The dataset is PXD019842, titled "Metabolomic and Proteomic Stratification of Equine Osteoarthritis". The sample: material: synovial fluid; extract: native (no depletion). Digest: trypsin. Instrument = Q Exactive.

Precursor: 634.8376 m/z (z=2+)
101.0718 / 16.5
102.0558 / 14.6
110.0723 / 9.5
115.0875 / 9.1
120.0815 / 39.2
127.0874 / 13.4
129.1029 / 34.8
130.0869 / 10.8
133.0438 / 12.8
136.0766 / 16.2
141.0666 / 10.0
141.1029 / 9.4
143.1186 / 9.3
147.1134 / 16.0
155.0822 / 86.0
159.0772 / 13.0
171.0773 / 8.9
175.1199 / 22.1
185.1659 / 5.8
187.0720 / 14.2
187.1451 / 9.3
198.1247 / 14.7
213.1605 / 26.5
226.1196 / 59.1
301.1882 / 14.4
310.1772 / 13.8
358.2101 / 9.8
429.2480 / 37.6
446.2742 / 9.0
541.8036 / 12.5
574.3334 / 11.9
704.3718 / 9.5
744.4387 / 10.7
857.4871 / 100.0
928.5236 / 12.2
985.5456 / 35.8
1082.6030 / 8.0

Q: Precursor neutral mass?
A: Mass (neutral) 1267.661 Da, computed as (m/z − 1.00728) × 2.

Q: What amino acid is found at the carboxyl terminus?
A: R (arginine).

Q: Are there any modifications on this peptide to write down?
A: Yes. Mods: oxidation on P6.

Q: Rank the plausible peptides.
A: GEPGAP[Oxidation]GIQTGIR
Confidence in the match: highly likely

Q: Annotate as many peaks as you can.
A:
175.1199 → y1
446.2742 → y4
574.3334 → y5
744.4387 → y7
857.4871 → y8
429.2480 → y8^2+
928.5236 → y9
985.5456 → y10
1082.6030 → y11
541.8036 → y11^2+
187.0720 → b2
159.0772 → a2
226.1196 → int. PGA
101.0718 → imm. Q
102.0558 → imm. E

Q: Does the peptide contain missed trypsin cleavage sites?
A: Zero missed sites.